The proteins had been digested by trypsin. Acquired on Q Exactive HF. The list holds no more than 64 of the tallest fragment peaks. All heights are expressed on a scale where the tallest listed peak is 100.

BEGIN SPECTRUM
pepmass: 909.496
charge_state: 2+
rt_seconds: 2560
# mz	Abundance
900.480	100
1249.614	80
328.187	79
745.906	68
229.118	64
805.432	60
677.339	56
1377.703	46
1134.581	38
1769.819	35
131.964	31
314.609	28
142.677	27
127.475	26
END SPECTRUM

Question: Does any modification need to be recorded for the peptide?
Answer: No.

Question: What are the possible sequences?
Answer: EVVIKDESIKSSVQEK
Match confidence: 0.99

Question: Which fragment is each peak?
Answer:
- 677.34: y6
- 805.43: y7
- 1134.58: y10
- 1249.61: y11
- 1377.70: y12
- 745.91: y13^2
- 229.12: b2
- 328.19: b3
- 900.48: b8

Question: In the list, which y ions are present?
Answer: y6, y7, y10, y11, y12 and y13.

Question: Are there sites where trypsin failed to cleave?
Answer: 2 missed: after K5 and K10.

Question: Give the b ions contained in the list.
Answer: b2, b3 and b8.